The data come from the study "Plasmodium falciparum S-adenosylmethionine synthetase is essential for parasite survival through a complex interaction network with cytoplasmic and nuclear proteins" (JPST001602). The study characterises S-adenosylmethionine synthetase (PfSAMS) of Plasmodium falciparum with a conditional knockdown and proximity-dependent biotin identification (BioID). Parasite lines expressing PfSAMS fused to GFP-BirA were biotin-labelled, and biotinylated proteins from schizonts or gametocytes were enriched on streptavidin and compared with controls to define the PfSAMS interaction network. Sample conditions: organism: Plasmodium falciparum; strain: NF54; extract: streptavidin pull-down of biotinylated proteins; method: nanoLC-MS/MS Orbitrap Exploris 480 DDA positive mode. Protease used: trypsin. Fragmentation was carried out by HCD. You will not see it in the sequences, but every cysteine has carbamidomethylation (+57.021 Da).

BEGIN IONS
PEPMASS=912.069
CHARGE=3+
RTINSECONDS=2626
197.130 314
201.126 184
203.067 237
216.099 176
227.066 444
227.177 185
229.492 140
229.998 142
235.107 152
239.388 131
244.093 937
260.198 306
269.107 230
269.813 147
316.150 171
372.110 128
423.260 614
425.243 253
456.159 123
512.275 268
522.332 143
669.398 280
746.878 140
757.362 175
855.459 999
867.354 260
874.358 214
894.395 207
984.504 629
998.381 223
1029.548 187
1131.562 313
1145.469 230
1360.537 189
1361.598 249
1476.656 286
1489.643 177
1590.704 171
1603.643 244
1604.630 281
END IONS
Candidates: {"DQEDEIHMFLDDDFEGEFVYLK": "99%"}
Modifications: none
Intensity explained: 58%
Cleavages seen: 12 of 21
Precursor neutral mass: 2733.185 Da
Order not fixed by the main ion series: D1-Q2, E3-H7, G16-E17, L21-K22
Annotated peaks:
- 216.10: a2
- 227.07: b2-17
- 244.09: b2
- 260.20: y2
- 269.11: internal HM
- 423.26: y3
- 522.33: y4
- 669.40: y5
- 855.46: y7
- 867.35: b7
- 984.50: y8
- 998.38: b8
- 1131.56: y9
- 1145.47: b9
- 1476.66: y12
- 1603.64: b13